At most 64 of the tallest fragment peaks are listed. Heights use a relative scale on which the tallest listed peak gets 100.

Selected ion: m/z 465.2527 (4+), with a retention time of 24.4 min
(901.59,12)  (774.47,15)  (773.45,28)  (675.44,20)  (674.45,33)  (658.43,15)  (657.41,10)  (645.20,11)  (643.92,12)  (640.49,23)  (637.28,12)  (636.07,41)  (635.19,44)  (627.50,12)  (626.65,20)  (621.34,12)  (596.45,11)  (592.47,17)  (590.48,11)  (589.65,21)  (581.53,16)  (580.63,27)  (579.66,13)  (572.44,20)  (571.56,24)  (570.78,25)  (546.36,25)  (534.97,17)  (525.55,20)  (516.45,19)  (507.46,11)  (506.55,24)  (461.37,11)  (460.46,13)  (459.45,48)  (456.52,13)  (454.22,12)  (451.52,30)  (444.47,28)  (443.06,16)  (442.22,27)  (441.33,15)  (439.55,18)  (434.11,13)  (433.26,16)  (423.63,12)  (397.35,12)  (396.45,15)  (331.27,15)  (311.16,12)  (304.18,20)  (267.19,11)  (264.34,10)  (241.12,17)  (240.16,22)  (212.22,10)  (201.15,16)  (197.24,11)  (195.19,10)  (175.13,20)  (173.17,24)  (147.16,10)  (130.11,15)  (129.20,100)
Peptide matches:
* KAMQIQEQKVQLEER (prob. 0.99)
Calculated monoisotopic mass: 1856.9778 Da; Mass error: +2.1 ppm; Intensity explained: 24%; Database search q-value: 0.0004; Order taken from the database: K1-M3, Q6-Q8
Peak labels:
(901.59,12)(y7)  (774.47,15)(y6 iso1)  (773.45,28)(y6)  (675.44,20)(n/a)  (674.45,33)(y5)  (658.43,15)(n/a)  (657.41,10)(n/a)  (645.20,11)(n/a)  (643.92,12)(y10^2)  (640.49,23)(n/a)  (637.28,12)(n/a)  (636.07,41)(n/a)  (635.19,44)(n/a)  (627.50,12)(n/a)  (626.65,20)(n/a)  (621.34,12)(n/a)  (596.45,11)(n/a)  (592.47,17)(n/a)  (590.48,11)(n/a)  (589.65,21)(n/a)  (581.53,16)(n/a)  (580.63,27)(n/a)  (579.66,13)(n/a)  (572.44,20)(n/a)  (571.56,24)(n/a)  (570.78,25)(n/a)  (546.36,25)(y4)  (534.97,17)(n/a)  (525.55,20)(n/a)  (516.45,19)(n/a)  (507.46,11)(n/a)  (506.55,24)(n/a)  (461.37,11)(n/a)  (460.46,13)(b4 iso1)  (459.45,48)(b4)  (456.52,13)(n/a)  (454.22,12)(n/a)  (451.52,30)(y7^2)  (444.47,28)(n/a)  (443.06,16)(n/a)  (442.22,27)(n/a)  (441.33,15)(b4-H2O)  (439.55,18)(n/a)  (434.11,13)(n/a)  (433.26,16)(y3)  (423.63,12)(n/a)  (397.35,12)(n/a)  (396.45,15)(n/a)  (331.27,15)(b3)  (311.16,12)(n/a)  (304.18,20)(y2)  (267.19,11)(n/a)  (264.34,10)(n/a)  (241.12,17)(n/a)  (240.16,22)(n/a)  (212.22,10)(n/a)  (201.15,16)(n/a)  (197.24,11)(n/a)  (195.19,10)(n/a)  (175.13,20)(y1)  (173.17,24)(n/a)  (147.16,10)(n/a)  (130.11,15)(n/a)  (129.20,100)(n/a)

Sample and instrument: Biological source: Homo sapiens. Experimental condition: extract: on-bead tryptic digest of immunoprecipitate; method: Orbitrap Fusion. Proteins were digested with trypsin. Ions fragmented via HCD. MS2 resolution: low (0.5 m/z tolerance).